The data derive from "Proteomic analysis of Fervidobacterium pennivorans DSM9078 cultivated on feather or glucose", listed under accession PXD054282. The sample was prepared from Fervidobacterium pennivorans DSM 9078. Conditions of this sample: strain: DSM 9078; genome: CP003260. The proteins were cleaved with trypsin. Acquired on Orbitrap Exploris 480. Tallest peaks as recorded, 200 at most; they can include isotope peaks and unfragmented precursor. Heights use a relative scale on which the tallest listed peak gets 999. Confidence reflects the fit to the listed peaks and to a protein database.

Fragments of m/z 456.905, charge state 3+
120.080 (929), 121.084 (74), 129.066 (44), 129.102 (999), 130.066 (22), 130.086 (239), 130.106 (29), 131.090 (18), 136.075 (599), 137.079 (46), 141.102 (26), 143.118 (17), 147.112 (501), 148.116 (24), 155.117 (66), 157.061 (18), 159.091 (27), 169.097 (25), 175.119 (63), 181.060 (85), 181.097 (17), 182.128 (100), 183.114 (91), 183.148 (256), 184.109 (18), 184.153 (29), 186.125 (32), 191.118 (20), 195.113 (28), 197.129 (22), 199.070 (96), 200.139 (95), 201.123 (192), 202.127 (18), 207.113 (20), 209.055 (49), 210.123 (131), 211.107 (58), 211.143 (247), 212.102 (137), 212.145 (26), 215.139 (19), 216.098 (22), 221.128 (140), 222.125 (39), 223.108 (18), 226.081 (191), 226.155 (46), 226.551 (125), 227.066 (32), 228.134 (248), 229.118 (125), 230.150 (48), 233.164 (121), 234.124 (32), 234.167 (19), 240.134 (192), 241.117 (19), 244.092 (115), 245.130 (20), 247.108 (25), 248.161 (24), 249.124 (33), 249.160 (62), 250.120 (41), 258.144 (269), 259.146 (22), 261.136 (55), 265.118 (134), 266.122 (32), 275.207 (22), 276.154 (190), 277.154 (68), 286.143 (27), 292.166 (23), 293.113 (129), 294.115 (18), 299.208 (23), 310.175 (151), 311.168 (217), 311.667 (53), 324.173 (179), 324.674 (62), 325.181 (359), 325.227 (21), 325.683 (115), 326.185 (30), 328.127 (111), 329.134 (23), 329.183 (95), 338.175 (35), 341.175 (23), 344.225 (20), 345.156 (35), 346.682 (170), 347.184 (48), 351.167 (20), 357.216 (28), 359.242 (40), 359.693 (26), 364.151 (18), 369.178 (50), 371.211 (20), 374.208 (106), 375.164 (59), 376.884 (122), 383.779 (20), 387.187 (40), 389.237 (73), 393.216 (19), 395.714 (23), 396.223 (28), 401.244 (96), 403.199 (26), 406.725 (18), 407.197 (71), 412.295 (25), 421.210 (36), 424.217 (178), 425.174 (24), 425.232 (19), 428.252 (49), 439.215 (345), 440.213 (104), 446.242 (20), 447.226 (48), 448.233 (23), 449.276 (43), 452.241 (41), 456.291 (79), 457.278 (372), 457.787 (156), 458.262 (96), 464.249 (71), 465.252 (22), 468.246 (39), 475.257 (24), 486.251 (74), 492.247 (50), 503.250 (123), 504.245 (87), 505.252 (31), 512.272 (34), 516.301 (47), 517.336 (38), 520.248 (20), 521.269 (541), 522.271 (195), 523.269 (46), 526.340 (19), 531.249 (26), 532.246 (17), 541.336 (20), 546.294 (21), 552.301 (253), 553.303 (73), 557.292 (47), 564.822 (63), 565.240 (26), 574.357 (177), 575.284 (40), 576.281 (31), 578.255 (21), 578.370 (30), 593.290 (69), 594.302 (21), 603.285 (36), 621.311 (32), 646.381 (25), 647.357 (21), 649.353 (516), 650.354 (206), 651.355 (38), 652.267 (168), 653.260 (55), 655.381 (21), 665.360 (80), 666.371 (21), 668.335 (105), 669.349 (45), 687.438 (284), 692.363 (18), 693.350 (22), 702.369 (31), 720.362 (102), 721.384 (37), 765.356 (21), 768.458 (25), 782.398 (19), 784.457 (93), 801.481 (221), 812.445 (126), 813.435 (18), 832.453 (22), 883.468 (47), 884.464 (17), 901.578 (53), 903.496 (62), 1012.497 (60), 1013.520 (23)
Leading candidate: VEKEYAPLYEK
How sure: about even, 50%
Alternative assignments: VEKEYAPIYEK (about even, 50%)
Peaks accounted for, assuming the first:
129.10 y1-18
130.07 y2-17^2+
130.09 y1-17
130.11 y1-18 isotope
131.09 y1-17 isotope
136.08 imm(Y)
137.08 imm(Y) isotope
147.11 y1
148.12 y1 isotope
201.12 a2
202.13 a2 isotope
211.11 b2-18
229.12 b2
258.14 y2-18
259.15 y2-18 isotope
276.15 y2
277.15 y2 isotope
325.18 y5^2+
325.68 y5^2+ isotope
326.19 y5^2+ 2nd isotope
357.22 b3
364.15 internal EYA
369.18 internal EKE-18
374.21 internal PLY
387.19 internal EKE
421.21 y3-18
439.22 y3
458.26 a4
468.25 b4-18
486.25 b4
492.25 internal KEYA
503.25 internal PLYE
552.30 y4
553.30 y4 isotope
603.29 b10-17^2+
649.35 y5
650.35 y5 isotope
651.36 y5 2nd isotope
692.36 a6
720.36 b6
1012.50 y8